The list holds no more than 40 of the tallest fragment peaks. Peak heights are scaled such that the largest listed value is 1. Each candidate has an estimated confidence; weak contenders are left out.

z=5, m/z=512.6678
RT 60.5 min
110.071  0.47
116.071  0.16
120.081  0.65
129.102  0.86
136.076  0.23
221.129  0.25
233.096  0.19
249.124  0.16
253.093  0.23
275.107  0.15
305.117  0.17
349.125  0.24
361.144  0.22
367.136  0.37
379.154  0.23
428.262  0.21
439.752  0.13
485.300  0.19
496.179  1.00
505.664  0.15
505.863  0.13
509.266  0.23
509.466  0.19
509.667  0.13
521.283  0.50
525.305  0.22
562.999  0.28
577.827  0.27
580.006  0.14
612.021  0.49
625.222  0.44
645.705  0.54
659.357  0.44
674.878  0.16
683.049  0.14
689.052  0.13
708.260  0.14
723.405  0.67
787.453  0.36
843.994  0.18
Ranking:
1) HDNEETFLKKYLYEIARRHP [99%]
Precursor mass error: -0.2 ppm
Share of listed intensity explained: 74%
Source protein: Albumin (ALB, P02768)
Position in protein: 152-171
Ion assignments: [(110.071, "Imm-H"), (116.071, "y1"), (120.081, "Imm-F"), (136.076, "Imm-Y"), (221.129, "internal TF-CO"), (249.124, "internal TF"), (253.093, "b2"), (349.125, "b3-H2O"), (367.136, "b3"), (439.752, "y7 2+"), (496.179, "b4"), (509.266, "p-NH3 5+"), (509.466, "p-NH3 5+ 13C"), (509.667, "p-NH3 5+ 13C2"), (521.283, "y8 2+"), (525.305, "y12 3+"), (562.999, "y13 3+"), (577.827, "y9 2+"), (612.021, "y14 3+"), (625.222, "b5"), (645.705, "y15 3+"), (659.357, "y10 2+"), (708.260, "b6-H2O"), (723.405, "y11 2+"), (787.453, "y12 2+"), (843.994, "y13 2+")]

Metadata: The sample derives from Homo sapiens. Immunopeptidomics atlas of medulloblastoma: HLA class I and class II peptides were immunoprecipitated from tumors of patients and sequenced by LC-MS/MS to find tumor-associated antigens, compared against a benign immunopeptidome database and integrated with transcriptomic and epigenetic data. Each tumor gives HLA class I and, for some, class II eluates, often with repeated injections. Conditions of this sample: material: brain tumor tissue; clinical group: medulloblastoma; extract: HLA class II immunoprecipitation (Tü39 and L243). The peptides were analyzed without enzymatic digestion. Mass spectrometer: Orbitrap Fusion Lumos. Fragmentation method: HCD.